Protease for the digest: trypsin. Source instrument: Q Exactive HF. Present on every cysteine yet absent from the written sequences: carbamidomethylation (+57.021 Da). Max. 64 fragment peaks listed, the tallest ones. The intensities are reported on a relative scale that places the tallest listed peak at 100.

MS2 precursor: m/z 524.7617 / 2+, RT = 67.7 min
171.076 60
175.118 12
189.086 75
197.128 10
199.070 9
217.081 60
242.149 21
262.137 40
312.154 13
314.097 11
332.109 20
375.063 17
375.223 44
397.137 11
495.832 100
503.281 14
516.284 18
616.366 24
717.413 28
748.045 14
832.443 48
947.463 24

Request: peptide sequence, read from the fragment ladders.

Precursor neutral mass is 1047.509 Da (m/z 524.7617, charge state 2+).

y ladder, read from the C-terminal end, beginning with water plus a proton (19.018):
y2 262.137: +243.119 = a gap that could be D + K, or G + W, or R + S
y3 375.223: +113.086 = L/I
y4 503.281: +128.058 = Q
y5 616.366: +113.085 = L/I
y6 717.413: +101.047 = T
y7 832.443: +115.030 = D
y8 947.463: +115.020 = D
Remainder from the last y ion to MH+: 101.05 = T

b ladder from the N-terminus, baseline proton = 1.007:
b2 217.081: +216.074 = a gap that could be D + T, or E + S
b3 332.109: +115.028 = D

So far the sequence reads TDDTLQL[gap 243.119], with masses in place of the unread parts. Read L as L or I.

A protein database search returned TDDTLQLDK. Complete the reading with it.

DK weighs 243.122, for the gap of 243.119.
Total: 1047.508 Da calculated, 1047.509 Da from the precursor.

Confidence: almost certain, 99%
Peak labels: y2 = 262.137 | y3 = 375.223 | y4 = 503.281 | y5 = 616.366 | y6 = 717.413 | y7 = 832.443 | y8 = 947.463 | b2 = 217.081 | b3 = 332.109 | b2-H2O = 199.070 | b3-H2O = 314.097 | a2 = 189.086 | LQ internal = 242.149